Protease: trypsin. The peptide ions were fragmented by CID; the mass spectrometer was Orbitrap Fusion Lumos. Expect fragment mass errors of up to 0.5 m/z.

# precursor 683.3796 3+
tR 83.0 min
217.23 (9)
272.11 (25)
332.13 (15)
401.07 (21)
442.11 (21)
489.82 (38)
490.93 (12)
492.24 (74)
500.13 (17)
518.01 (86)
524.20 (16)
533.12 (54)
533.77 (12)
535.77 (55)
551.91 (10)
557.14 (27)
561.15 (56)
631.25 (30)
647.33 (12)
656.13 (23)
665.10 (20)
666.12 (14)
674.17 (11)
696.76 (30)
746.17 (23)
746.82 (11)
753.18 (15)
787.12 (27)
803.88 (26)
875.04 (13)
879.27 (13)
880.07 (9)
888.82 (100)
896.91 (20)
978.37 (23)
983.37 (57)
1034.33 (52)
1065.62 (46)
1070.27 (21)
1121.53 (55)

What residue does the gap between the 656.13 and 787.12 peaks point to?
Gap 130.99: methionine (M), residue mass 131.04.

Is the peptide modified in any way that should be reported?
Negative.

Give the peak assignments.
272.11 y2; 442.11 y4; 557.14 y5; 656.13 y6; 787.12 y7; 983.37 y9; 492.24 y9^2+; 1070.27 y10; 535.77 y10^2+; 896.91 y17^2+; 879.27 b8; 978.37 b9; 489.82 b9^2+; 1065.62 b10; 533.12 b10^2+; 631.25 b12^2+; 696.76 b13^2+; 746.82 b14^2+; 803.88 b15^2+; 888.82 b17^2+; 561.15 b5-18; 524.20 b10-18^2+

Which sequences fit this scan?
VRPLIQGDVSPVMVDGIPR
Confidence: near certain, 99%

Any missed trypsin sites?
None present.

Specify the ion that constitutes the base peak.
m/z 888.82 is b17^2+: the first 17 residues (VRPLIQGDVSPVMVDGI), charge 2+.